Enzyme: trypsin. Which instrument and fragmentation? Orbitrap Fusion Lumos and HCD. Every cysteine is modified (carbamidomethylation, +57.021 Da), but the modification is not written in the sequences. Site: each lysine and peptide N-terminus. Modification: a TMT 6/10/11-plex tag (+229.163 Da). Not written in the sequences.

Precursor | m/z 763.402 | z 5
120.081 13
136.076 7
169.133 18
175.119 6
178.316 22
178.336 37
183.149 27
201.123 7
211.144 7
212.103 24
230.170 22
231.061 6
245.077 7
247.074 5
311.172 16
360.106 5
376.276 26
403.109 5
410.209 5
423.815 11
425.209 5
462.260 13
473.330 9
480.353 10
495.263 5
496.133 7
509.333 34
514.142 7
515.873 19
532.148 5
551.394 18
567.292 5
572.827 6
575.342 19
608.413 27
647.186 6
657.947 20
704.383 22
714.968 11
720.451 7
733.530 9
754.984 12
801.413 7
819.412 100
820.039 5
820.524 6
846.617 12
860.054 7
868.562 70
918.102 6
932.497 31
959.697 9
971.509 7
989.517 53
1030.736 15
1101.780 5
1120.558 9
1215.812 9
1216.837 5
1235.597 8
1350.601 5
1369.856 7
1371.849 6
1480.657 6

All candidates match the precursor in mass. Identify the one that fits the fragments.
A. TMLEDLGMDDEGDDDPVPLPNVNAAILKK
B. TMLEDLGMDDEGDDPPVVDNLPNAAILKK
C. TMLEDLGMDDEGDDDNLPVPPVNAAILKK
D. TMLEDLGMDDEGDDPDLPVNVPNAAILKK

A, that is, TMLEDLGMDDEGDDDPVPLPNVNAAILKK. In terms of matched b and y ions, the counts are 27 for A, 21 for B, 22 for C and 23 for D.

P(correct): 0.99
Assignments: 183.15 = int. PL-CO; 211.14 = int. PL; 212.10 = int. PN; 230.17 = whole tag; 231.06 = int. DD; 245.08 = int. ED; 247.07 = int. MD; 311.17 = int. PNV; 360.11 = int. DDE; 376.28 = y1; 403.11 = int. GDDD; 423.82 = y3++; 462.26 = b2; 480.35 = y4++; 509.33 = y10+++; 515.87 = y5++; 551.39 = y6++; 567.29 = int. PNVNAA; 575.34 = b3; 608.41 = y7++; 657.95 = y8++; 704.38 = b4; 714.97 = y9++; 733.53 = y2; 754.98 = y10-NH3++; 801.41 = b5-H2O; 819.41 = b5; 820.04 = y11++; 846.62 = y3; 860.05 = y12-NH3++; 868.56 = y12++; 918.10 = y13++; 932.50 = b6; 959.70 = y4; 971.51 = b7-H2O; 989.52 = b7; 1030.74 = y5; 1101.78 = y6; 1120.56 = b8; 1215.81 = y7; 1235.60 = b9; 1350.60 = b10